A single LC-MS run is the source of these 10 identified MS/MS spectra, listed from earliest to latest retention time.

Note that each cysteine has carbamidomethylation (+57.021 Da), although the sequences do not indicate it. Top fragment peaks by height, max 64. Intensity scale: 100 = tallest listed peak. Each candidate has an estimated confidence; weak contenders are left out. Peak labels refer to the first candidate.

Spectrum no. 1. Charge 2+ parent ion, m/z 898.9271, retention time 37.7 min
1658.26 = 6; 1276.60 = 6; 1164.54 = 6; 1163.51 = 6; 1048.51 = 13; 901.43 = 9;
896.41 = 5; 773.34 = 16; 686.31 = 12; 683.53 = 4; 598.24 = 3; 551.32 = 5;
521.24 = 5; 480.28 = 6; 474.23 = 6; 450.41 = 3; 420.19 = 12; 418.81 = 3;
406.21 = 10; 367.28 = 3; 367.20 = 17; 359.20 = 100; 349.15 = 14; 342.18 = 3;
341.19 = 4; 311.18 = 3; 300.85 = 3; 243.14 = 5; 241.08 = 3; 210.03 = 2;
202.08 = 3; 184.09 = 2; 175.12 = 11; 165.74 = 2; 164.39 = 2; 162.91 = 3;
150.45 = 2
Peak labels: 359.20 is y3, 773.34 is y7, 1048.51 is y9, 686.31 is y6, 175.12 is y1, 406.21 is b4, 901.43 is y8, 1276.60 is y11, 474.23 is y4, 521.24 is b5, 896.41 is b8, 243.14 is b3, 341.19 is y3-H2O, 342.18 is y3-NH3
Putative peptide: GGKYDLDFKSPDDPSR (99%)

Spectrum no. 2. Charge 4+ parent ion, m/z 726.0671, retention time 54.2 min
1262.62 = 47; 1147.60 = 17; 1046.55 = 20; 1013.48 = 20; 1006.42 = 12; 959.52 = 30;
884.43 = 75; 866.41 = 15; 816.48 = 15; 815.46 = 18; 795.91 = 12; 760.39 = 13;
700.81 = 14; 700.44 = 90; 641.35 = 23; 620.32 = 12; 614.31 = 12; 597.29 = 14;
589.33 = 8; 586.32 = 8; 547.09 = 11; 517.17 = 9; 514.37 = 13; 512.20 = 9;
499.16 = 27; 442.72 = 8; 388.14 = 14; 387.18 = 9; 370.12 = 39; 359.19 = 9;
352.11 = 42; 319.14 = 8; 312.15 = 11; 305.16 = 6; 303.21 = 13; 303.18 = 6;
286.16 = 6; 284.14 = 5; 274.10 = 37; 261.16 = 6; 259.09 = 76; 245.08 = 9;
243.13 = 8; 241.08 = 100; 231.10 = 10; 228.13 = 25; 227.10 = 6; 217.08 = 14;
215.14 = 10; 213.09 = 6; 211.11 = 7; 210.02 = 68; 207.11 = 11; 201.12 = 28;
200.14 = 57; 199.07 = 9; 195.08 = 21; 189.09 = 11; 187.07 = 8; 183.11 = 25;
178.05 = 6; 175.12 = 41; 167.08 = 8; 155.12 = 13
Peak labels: 884.43 is y8, 200.14 is a2, 175.12 is y1, 370.12 is int(EEE-H2O), 274.10 is int(SEG), 228.13 is b2, 641.35 is y5, 1013.48 is y9, 866.41 is y8-H2O, 700.81 is y12++, 597.29 is b6-NH3, 388.14 is int(EEE), 303.21 is y2, 614.31 is b6, 387.18 is int(ISEG), 517.17 is int(EEEE), 586.32 is a6, 442.72 is y8++, 211.11 is b2-NH3
Putative peptide: NISEGIIEEEEEEEEEEGGESNHKR (90%)

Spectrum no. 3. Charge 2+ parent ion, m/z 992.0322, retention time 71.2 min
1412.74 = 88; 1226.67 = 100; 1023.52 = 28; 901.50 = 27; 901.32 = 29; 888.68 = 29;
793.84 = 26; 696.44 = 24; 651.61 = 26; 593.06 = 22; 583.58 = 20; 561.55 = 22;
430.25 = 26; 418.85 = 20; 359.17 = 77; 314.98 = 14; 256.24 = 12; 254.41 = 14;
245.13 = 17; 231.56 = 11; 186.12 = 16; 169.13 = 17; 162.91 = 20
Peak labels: 1226.67 is y11, 1412.74 is y13, 359.17 is b3, 901.50 is y8, 245.13 is b2
Putative peptide: IMNVIGEPIDERGPITTK (90%)

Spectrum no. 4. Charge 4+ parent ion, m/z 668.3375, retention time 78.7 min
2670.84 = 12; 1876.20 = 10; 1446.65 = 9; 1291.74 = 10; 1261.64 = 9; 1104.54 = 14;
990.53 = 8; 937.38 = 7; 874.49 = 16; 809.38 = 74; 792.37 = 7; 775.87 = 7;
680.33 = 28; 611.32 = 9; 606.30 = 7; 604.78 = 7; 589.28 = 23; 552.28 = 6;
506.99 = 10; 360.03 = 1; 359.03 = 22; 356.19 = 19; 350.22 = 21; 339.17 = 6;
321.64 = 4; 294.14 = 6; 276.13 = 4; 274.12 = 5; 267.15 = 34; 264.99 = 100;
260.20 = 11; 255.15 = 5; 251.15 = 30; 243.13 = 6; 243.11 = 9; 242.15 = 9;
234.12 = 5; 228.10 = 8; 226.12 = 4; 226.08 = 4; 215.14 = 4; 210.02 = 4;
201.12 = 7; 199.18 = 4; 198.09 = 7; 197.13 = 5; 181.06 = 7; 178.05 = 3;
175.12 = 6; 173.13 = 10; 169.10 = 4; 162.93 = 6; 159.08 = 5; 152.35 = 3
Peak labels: 809.38 is b7, 251.15 is b2, 680.33 is b6, 350.22 is b3, 874.49 is y7, 1104.54 is y9, 260.20 is y2, 552.28 is b5
Putative peptide: IHVSDQELQSASASIDDSRLEELK (90%)

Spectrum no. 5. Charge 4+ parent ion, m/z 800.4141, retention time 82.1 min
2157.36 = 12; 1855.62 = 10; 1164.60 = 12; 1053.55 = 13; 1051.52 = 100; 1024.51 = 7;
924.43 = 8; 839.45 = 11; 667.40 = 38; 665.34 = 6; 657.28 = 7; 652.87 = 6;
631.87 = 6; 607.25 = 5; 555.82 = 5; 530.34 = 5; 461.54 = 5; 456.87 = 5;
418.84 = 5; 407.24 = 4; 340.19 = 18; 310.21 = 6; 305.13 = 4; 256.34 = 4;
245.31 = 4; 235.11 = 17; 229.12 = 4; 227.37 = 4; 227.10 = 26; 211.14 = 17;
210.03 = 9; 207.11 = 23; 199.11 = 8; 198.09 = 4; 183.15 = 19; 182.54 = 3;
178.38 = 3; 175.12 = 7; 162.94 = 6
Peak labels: 1051.52 is y9, 667.40 is y5, 227.10 is int(EP), 207.11 is a2, 183.15 is int(PI-CO), 340.19 is int(PEI), 235.11 is b2, 211.14 is int(PI), 1164.60 is y10, 839.45 is y7, 199.11 is int(EP-CO), 175.12 is y1, 310.21 is int(IVP), 530.34 is y4, 229.12 is int(VE)
Putative peptide: YASICQQHGIVPIVEPEILPDGDHNLKR (90%)

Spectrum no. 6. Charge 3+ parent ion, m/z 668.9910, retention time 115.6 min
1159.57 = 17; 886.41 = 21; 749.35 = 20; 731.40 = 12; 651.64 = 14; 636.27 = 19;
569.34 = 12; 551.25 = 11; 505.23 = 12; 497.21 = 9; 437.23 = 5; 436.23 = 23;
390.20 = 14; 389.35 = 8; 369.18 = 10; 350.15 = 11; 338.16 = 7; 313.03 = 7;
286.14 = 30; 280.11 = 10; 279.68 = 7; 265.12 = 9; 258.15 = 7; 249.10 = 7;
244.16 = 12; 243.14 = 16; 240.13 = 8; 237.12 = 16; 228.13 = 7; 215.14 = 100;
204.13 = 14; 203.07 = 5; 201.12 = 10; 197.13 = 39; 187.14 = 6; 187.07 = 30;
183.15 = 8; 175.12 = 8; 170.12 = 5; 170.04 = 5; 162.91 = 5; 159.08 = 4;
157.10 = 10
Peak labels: 215.14 is a2, 286.14 is int(VGE), 886.41 is y8, 749.35 is y7, 636.27 is y6, 243.14 is b2, 390.20 is y4, 204.13 is y2, 505.23 is y5
Putative peptide: EIVGEVTYVEHLMDGEGK (90%)

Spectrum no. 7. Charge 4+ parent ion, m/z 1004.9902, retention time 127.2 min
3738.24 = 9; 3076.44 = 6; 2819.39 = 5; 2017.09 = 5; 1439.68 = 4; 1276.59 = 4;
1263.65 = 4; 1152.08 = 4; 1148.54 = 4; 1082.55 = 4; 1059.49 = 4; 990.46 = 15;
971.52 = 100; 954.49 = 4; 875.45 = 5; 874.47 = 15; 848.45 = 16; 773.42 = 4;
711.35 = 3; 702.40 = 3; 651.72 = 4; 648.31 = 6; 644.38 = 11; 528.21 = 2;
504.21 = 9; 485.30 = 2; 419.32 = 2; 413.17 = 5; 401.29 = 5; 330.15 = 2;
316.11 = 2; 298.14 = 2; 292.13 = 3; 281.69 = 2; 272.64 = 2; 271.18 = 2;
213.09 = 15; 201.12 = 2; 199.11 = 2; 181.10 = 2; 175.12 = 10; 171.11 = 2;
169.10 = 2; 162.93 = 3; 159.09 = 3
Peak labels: 971.52 is y8, 874.47 is y7, 990.46 is b8, 213.09 is int(PD), 644.38 is y5, 175.12 is y1, 504.21 is int(PDYQ), 648.31 is b5, 401.29 is y3, 1148.54 is b10, 954.49 is y8-NH3, 773.42 is y6, 1059.49 is b9-H2O, 1082.55 is y9-NH3, 1276.59 is b11, 292.13 is int(YQ), 199.11 is int(PT), 271.18 is y2-NH3, 171.11 is int(IG), 201.12 is int(SL), 181.10 is int(PT-H2O), 169.10 is int(AP)
Putative peptide: AREYQLNDSAQYYLDSLDRIGAPDYQPTEQDILR (90%)

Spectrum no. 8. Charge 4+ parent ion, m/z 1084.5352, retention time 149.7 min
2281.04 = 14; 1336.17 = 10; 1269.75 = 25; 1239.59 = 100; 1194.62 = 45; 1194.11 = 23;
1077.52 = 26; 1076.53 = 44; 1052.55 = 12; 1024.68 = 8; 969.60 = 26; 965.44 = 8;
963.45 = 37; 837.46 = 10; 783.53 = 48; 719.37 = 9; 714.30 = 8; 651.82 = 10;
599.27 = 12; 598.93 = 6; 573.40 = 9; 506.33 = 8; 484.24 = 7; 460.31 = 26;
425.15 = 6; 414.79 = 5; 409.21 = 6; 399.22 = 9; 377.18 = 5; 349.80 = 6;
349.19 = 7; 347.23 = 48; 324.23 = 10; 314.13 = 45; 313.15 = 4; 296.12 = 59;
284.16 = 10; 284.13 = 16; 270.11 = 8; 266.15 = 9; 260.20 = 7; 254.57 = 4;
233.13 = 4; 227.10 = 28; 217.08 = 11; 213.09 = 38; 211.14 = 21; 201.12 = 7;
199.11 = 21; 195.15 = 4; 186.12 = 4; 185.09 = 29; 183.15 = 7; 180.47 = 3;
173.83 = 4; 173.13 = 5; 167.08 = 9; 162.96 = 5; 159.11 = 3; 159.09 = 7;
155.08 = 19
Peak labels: 1239.59 is b10, 347.23 is y3, 783.53 is y7, 1194.62 is y22++ iso1, 314.13 is b3-NH3, 1076.53 is b9, 213.09 is int(PD), 963.45 is b8, 185.09 is int(PS), 227.10 is int(PE), 460.31 is y4, 969.60 is y9, 1269.75 is y12, 1194.11 is y22++, 211.14 is int(PI), 199.11 is b2-NH3, 155.08 is int(GP), 284.13 is int(GPE), 599.27 is int(PSVEAD), 1052.55 is y19++, 217.08 is int(DT), 324.23 is int(PIL), 284.16 is int(PSV), 837.46 is y15++, 719.37 is b6, 266.15 is int(PSV-H2O), 573.40 is y5, 167.08 is int(PS-H2O), 260.20 is y2, 484.24 is int(PDTIG), 183.15 is int(PI-CO), 201.12 is int(IS), 159.09 is imm. W, 173.13 is int(IS-CO), 186.12 is int(GK), 313.15 is b3-H2O
Putative peptide: KSDLFQEDLYPDTIGPEPSVEADDWFAGKDGEPILISLK (90%)

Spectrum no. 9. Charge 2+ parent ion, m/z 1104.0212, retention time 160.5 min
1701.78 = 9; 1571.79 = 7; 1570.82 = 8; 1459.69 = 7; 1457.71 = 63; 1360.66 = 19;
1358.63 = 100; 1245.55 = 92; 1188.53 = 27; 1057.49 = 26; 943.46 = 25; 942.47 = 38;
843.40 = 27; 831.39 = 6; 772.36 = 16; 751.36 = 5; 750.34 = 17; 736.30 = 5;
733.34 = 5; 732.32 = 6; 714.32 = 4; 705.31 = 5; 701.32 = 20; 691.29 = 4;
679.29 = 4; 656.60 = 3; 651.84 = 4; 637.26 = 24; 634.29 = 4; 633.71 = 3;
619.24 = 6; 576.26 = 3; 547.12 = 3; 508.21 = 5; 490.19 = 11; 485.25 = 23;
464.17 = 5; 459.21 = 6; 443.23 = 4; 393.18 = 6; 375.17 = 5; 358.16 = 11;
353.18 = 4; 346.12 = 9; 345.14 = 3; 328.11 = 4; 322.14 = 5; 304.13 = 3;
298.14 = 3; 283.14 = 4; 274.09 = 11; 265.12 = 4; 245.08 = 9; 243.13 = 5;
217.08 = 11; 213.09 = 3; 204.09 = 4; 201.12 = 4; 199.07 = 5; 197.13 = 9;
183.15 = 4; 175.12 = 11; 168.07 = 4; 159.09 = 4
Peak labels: 1358.63 is y12, 1245.55 is y11, 1457.71 is y13, 942.47 is y8, 1188.53 is y10, 843.40 is y7, 1057.49 is y9, 485.25 is y3, 701.32 is y5, 750.34 is b7, 772.36 is y6, 490.19 is b5-H2O, 358.16 is int(DEI), 175.12 is y1, 217.08 is int(TD), 346.12 is int(TDE), 245.08 is int(DE), 459.21 is int(TDEI), 831.39 is b8-H2O, 619.24 is b6-H2O, 732.32 is b7-H2O, 393.18 is b4, 243.13 is int(EI), 199.07 is int(TD-H2O), 322.14 is int(GYT), 508.21 is b5, 375.17 is b4-H2O, 265.12 is int(YT), 304.13 is int(GYT-H2O)
Putative peptide: AGYTDEIVIGMDVAASEFYR (99%)

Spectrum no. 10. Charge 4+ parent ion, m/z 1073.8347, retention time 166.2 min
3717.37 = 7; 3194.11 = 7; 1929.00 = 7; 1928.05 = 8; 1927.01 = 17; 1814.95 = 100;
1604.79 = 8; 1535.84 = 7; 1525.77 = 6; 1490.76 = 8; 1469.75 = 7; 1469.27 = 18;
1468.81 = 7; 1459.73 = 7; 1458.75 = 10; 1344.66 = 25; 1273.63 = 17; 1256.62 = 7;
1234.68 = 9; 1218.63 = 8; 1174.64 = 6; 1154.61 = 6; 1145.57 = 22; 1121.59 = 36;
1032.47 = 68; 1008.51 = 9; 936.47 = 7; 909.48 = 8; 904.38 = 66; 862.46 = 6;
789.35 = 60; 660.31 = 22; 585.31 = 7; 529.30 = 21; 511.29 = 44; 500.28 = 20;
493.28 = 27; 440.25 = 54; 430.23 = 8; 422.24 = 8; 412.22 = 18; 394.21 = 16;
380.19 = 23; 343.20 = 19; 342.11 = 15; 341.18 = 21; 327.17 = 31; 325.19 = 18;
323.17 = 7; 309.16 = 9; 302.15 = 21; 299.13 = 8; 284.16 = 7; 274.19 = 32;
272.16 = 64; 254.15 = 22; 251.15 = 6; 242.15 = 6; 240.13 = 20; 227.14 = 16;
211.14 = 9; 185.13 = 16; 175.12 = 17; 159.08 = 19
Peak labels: 1814.95 is y15, 1032.47 is y8, 904.38 is y7, 272.16 is b3, 789.35 is y6, 511.29 is b6-H2O, 274.19 is y2, 493.28 is int(IEHL), 1344.66 is y11, 380.19 is int(IEH), 660.31 is y5, 1145.57 is y9, 254.15 is b3-H2O, 529.30 is b6, 302.15 is int(IMG), 500.28 is y4, 159.08 is b2, 343.20 is b4, 325.19 is b4-H2O, 412.22 is b5-H2O, 175.12 is y1, 1273.63 is y10, 185.13 is int(AL), 211.14 is int(LP), 1928.05 is y16, 430.23 is b5, 1604.79 is y13, 1459.73 is y25-NH3++, 251.15 is int(HL), 242.15 is int(QL), 1174.64 is b23-NH3++
Putative peptide: SALASVIMGLSTILGKDNTIEHLLPLFLAQLKDECPEVR (90%)

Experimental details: Sample details: organism: Carassius carassius. Cleaved with trypsin. Analysis was carried out on Q Exactive.